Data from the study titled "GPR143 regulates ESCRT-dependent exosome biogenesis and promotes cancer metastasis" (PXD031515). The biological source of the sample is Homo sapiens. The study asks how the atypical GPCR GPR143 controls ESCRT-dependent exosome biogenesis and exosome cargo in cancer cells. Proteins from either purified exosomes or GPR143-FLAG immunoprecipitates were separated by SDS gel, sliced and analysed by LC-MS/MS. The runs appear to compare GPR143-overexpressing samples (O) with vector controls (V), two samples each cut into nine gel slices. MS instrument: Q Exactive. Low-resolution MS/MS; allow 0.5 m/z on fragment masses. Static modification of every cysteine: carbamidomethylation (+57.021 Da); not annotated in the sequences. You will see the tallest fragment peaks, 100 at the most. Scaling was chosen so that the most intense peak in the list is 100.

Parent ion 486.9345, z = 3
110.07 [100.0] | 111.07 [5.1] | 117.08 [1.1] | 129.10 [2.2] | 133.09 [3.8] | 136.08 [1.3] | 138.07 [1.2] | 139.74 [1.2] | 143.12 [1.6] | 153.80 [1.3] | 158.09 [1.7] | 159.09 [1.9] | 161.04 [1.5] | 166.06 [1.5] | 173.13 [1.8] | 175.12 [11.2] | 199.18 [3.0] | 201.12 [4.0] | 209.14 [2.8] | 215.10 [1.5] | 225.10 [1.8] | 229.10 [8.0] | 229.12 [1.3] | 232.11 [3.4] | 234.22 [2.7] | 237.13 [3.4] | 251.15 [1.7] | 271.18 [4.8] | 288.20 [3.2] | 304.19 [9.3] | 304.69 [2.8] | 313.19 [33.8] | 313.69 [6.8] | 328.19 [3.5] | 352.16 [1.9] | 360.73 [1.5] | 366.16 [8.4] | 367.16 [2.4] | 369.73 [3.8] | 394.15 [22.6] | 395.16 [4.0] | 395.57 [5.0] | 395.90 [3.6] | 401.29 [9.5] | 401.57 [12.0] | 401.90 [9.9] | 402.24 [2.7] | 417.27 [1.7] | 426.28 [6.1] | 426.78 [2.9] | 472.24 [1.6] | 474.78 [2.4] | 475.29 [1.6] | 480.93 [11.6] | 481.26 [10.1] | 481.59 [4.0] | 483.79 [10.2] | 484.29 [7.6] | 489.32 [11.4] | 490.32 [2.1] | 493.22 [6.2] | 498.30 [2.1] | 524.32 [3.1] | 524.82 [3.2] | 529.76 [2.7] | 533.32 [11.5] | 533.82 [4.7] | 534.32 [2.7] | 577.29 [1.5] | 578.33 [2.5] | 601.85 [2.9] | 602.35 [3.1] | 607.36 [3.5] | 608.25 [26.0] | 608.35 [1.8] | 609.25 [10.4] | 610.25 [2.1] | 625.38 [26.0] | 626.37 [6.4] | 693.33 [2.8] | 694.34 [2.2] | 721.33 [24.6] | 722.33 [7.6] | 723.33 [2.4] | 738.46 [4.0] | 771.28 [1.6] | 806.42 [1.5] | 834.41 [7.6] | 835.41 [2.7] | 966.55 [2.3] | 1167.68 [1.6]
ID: AHGKITLNFCGLK (confidence 0.98)
Modified residues: only the fixed ones
Theoretical neutral mass: 1457.7813 Da
Mass error: +0.3 ppm
Matched intensity: 43%
Bonds covered: 4 of 12
Neutral mass: 1457.782 Da
Order not fixed by the main ion series: A1-H2, G3-K4, I5-T6, N8-K13
Identified fragments: 738.46 y6; 369.73 y6(2+); 426.28 y7(2+); 533.32 y9(2+); 209.14 b2; 394.15 b4; 608.25 b6; 304.69 b6(2+); 721.33 b7; 129.10 y1-H2O; 489.32 b5-H2O; 366.16 a4; 480.93 p-H2O(3+); 110.07 Imm-H; 395.16 b4 M+1; 490.32 b5-H2O M+1; 722.33 b7 M+1